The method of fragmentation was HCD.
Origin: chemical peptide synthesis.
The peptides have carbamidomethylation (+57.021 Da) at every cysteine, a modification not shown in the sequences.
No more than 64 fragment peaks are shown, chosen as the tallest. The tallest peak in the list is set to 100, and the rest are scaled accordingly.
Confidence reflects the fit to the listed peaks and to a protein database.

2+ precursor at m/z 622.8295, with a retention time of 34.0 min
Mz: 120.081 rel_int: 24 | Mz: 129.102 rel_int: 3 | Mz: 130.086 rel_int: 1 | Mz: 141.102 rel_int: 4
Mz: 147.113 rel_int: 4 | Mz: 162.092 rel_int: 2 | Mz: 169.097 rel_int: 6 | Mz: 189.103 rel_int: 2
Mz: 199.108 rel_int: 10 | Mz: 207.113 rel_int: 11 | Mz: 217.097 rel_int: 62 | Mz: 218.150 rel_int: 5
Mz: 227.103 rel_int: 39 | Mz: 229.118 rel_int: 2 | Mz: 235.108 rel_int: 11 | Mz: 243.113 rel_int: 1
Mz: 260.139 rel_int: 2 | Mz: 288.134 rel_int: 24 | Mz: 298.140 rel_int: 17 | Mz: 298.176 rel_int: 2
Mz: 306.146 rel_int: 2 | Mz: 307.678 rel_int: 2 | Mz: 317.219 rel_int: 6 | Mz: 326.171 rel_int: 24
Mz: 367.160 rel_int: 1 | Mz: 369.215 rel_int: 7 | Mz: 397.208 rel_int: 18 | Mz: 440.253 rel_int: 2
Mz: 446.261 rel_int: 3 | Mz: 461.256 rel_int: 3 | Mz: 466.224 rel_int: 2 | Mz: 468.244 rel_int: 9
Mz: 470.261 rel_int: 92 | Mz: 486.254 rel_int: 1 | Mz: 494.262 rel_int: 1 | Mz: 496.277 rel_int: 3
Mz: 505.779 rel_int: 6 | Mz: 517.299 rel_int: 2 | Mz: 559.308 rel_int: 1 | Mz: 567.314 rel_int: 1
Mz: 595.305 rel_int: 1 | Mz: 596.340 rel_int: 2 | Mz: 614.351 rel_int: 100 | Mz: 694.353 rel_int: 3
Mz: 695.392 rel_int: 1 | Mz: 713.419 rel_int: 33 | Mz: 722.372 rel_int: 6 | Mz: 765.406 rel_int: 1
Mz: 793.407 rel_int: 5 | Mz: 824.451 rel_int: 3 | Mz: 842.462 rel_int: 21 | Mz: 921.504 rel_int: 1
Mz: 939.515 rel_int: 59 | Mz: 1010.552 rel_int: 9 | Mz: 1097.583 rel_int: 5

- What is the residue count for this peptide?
  Its length is 12 residues.

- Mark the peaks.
  F immonium = 120.081 | y1-H2O+ = 129.102 | y1-NH3+ = 130.086 | internal-AP-CO = 141.102 | y1+ = 147.113 | internal-AP = 169.097 | internal-PE-CO = 199.108 | a2+ = 207.113 | b2-H2O+ = 217.097 | y2+ = 218.150 | internal-PE = 227.103 | internal-EV = 229.118 | b2+ = 235.108 | b3-H2O+ = 288.134 | internal-APE = 298.140 | b3+ = 306.146 | y6++ = 307.678 | y3+ = 317.219 | internal-PEV = 326.171 | internal-APEV = 397.208 | y4+ = 446.261 | y9-H2O++ = 461.256 | internal-PAEVA = 468.244 | y9++ = 470.261 | internal-PEVPA = 494.262 | y10++ = 505.779 | y5+ = 517.299 | y6-H2O+ = 596.340 | y6+ = 614.351 | y7+ = 713.419 | y8-H2O+ = 824.451 | y8+ = 842.462 | y9-H2O+ = 921.504 | y9+ = 939.515 | y10+ = 1010.552 | y11+ = 1097.583

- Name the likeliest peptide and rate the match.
  * FSAPEVPAEVAK (99%)

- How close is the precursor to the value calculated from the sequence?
  Compared with the calculated m/z (622.8297), the error amounts to -0.3 ppm.

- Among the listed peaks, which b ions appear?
  b2 and b3.